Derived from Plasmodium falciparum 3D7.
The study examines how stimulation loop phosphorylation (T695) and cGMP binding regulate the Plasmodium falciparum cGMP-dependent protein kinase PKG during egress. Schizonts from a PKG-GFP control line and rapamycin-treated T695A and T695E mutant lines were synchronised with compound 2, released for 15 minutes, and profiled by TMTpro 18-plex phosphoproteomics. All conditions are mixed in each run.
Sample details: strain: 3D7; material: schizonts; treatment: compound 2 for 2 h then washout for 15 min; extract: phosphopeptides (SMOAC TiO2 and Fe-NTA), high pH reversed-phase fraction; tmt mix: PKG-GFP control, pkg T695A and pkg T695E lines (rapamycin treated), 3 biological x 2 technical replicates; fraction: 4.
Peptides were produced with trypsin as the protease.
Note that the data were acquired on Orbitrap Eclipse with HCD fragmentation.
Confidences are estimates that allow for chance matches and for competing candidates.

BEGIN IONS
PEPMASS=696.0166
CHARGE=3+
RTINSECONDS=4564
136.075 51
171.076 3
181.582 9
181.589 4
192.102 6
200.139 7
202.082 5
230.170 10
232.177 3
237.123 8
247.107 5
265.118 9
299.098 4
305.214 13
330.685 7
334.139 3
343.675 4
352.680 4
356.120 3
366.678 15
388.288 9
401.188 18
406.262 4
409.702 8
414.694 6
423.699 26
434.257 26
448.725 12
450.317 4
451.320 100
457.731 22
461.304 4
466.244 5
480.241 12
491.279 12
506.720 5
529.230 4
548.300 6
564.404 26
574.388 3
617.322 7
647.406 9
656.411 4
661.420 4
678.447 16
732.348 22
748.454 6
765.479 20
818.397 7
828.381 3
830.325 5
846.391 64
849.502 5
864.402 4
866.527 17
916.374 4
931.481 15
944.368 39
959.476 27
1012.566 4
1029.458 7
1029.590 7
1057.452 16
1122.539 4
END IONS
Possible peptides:
1) (tmtpro)-EGGS(ph)DNIYTSNIK(tmtpro), 0.99
Theoretical neutral mass: 2085.0277 Da | Error: +0.1 ppm | Bond coverage: 11 of 12 | Source protein: Uncharacterized protein (PF3D7_0212500, O96205) | Organism: Plasmodium falciparum
Matched peaks:
136.075	imm Y
202.082	int. SN
237.123	int. YT-CO
247.107	int. YT-H2O
265.118	int. YT
305.214	tag ion
406.262	a1
434.257	b1
451.320	y1
491.279	b2
548.300	b3
564.404	y2
617.322	b4-H3PO4
661.420	y3-NH3
678.447	y3
732.348	b5-H3PO4
748.454	y4-NH3
765.479	y4
830.325	b5
846.391	b6-H3PO4
849.502	y5-NH3
866.527	y5
916.374	a6
944.368	b6
959.476	b7-H3PO4
1012.566	y6-NH3
1029.458	a7
1029.590	y6
1057.452	b7
1122.539	b8-H3PO4